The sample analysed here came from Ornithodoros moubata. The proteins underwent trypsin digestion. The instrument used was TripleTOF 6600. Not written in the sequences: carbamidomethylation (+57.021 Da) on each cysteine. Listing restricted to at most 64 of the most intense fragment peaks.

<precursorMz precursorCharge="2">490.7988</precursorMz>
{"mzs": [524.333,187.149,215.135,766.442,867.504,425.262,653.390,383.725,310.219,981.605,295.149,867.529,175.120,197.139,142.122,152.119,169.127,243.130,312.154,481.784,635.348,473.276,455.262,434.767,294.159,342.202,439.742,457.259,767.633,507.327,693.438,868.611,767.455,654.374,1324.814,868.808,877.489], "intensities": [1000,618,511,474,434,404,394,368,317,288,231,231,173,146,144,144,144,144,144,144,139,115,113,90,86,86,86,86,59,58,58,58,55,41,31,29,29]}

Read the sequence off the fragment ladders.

A precursor at m/z 490.7988 with charge 2+ means a neutral mass of 979.583 Da.

Take water plus a proton (19.018) as the start and read the y series from the C-terminus:
y1 175.120: +156.102 = R
y3 425.262: +250.142 = a gap that may be H + L/I (this step gives no order)
y4 524.333: +99.071 = V
y5 653.390: +129.057 = E
y7 867.504: +214.114 = a gap that may be D + V, or L/I + T (this step gives no order)
Interval from the last y ion to the full peptide (MH+): 113.09 = L/I

The b ions, taken from the N-terminus, build up from a proton (1.007):
b2 215.135: +214.128 = a gap that may be L/I + T (this step gives no order)
b4 457.259: +242.124 = a gap that may be E + L/I, or K + N (this step gives no order)

Across the two ladders, b 215.135 to the complement of y 867.504: 101.04 = T
Across the two ladders, b 215.135 to the complement of y 653.390: 113.07 = L/I

Together the steps give LTLEV<gap 250.142>R, with each open stretch written as its mass. Each L may be isoleucine.

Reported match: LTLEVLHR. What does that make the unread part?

- LH: calculated 250.143, observed 250.142
Its calculated mass is 979.581 Da, and the precursor gives 979.583.

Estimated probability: 0.99
Ions assigned:
m/z 175.12: y1+
m/z 425.26: y3+
m/z 524.33: y4+
m/z 653.39: y5+
m/z 766.44: y6+
m/z 383.73: y6++
m/z 867.50: y7+
m/z 215.14: b2+
m/z 457.26: b4+
m/z 295.15: y2-NH3+
m/z 635.35: y5-H2O+
m/z 310.22: b3-H2O+
m/z 187.15: a2+
m/z 481.78: precursor-H2O++
m/z 243.13: internal LE
m/z 342.20: internal LEV
m/z 767.46: y6+ isotope